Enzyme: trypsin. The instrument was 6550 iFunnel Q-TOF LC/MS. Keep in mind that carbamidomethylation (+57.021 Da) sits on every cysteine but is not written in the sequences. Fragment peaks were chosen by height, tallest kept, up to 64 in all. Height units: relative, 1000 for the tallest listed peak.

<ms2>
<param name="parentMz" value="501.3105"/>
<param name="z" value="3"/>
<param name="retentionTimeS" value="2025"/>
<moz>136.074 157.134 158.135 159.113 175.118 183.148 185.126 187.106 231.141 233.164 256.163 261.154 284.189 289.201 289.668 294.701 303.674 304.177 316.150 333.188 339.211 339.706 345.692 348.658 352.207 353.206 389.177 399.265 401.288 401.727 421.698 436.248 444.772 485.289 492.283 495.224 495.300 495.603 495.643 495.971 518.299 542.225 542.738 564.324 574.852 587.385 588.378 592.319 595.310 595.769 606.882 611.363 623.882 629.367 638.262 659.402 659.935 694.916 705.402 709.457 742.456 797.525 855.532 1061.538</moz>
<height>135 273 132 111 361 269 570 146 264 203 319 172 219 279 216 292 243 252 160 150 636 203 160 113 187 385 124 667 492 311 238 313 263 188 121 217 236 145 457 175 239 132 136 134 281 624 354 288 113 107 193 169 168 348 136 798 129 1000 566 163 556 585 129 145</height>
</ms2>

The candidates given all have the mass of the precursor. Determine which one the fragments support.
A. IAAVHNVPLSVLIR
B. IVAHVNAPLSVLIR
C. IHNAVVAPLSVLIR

Answer: A
b and y ions that find a matching peak: 14 for A, 9 for B and 9 for C.

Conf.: 99%
Peak identities: 175.12 (y1+); 401.29 (y3+); 587.39 (y5+); 797.53 (y7+); 399.27 (y7++); 623.88 (y11++); 659.40 (y12++); 694.92 (y13++); 185.13 (b2+); 256.16 (b3+); 303.67 (b6++); 705.40 (b7+); 353.21 (b7++); 401.73 (b8++); 157.13 (a2+); 495.30 (parent-H2O+++); 495.64 (parent-NH3+++); 159.11 (int SV-CO); 187.11 (int SV)